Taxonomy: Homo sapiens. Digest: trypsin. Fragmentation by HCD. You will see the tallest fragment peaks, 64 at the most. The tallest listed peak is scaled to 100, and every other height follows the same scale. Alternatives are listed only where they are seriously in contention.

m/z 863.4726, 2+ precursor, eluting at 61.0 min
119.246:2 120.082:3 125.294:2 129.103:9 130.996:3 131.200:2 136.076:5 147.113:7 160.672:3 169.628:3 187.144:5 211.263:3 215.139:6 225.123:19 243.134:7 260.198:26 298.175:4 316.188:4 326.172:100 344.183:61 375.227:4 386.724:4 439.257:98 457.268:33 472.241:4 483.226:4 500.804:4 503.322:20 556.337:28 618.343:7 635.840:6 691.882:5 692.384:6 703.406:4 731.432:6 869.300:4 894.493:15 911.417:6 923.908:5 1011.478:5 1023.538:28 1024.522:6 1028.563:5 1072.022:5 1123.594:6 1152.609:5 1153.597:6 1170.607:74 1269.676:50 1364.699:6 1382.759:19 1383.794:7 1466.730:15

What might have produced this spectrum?
(+42.01)-SLTLVFEYLDKDLK
Confidence: 99%
Close rivals: -

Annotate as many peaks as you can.
mz,ion
120.082,imm(F)
129.103,y1-18
136.076,imm(Y)
147.113,y1
215.139,a2
225.123,b2-18
243.134,b2
260.198,y2
316.188,a3
326.172,b3-18
344.183,b3
375.227,y3
439.257,b4-18
457.268,b4
472.241,internal LDKD
503.322,y4
556.337,b5
618.343,y5
691.882,y11^2+
692.384,y11^2+ iso1
703.406,b6
731.432,y6
894.493,y7
1023.538,y8
1152.609,y9-18
1153.597,y9-17
1170.607,y9
1269.676,y10
1382.759,y11
1466.730,b12

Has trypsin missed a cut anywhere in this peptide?
Yes; the enzyme missed 1, after K11.

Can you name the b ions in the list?
b2, b3, b4, b5, b6 and b12.

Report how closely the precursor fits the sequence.
The calculated value is m/z 863.4691, and the resulting error is +4.0 ppm.